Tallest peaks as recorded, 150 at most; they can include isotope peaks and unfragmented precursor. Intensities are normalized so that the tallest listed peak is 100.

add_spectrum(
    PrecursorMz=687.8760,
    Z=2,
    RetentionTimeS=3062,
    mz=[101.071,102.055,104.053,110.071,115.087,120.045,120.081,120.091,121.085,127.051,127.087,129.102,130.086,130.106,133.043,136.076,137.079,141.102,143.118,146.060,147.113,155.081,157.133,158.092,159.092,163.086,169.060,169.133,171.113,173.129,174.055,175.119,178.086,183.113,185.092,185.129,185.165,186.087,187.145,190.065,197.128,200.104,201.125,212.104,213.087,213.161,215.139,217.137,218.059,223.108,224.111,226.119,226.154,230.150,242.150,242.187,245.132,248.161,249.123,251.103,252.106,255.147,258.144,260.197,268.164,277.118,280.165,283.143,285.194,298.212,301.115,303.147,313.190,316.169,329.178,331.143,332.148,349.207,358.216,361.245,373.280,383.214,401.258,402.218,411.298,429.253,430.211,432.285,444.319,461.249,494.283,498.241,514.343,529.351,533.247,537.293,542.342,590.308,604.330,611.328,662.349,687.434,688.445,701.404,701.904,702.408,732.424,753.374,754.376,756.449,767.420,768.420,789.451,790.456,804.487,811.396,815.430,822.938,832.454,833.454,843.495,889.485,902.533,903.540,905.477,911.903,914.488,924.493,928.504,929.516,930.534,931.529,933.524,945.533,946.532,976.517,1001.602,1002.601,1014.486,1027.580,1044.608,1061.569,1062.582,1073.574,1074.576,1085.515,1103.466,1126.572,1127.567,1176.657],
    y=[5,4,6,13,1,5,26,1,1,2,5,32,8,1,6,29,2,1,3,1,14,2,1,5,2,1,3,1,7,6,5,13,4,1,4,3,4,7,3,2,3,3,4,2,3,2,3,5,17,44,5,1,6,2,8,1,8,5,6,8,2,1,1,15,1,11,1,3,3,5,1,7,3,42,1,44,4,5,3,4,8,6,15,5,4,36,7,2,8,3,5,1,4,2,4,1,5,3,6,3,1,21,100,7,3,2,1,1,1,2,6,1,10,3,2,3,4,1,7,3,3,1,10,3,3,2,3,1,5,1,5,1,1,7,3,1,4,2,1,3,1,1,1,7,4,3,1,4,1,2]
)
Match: C(cam)GLVIGK(carb)GGETIK 0.90
Theoretical neutral mass: 1373.7337 Da; Mass error: +2.7 ppm; Backbone bonds with an ion: 8 of 12; Order taken from the database: C1-G2, G6-K7, G8-E10
Peaks accounted for: y1+ = 147.11, y2+ = 260.20, y3+ = 361.25, y6+ = 604.33, y8+ = 832.45, y9+ = 945.53, y10+ = 1044.61, b2+ = 218.06, b3+ = 331.14, b4+ = 430.21, y1-H2O+ = 129.10, y1-NH3+ = 130.09, y2-H2O+ = 242.19, y8-NH3+ = 815.43, y9-NH3+ = 928.50, y10-NH3+ = 1027.58, a1+ = 133.04, a2+ = 190.07, a3+ = 303.15, a4+ = 402.22, imm(E) = 102.06, y1-H2O+ M+1 = 130.11, b3+ M+1 = 332.15, y8+ M+1 = 833.45, y9+ M+1 = 946.53

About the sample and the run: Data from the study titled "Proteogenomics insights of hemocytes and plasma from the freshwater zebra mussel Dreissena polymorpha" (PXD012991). The sample was obtained from Dreissena polymorpha. Proteins were digested with trypsin. Analysis was carried out on Q Exactive.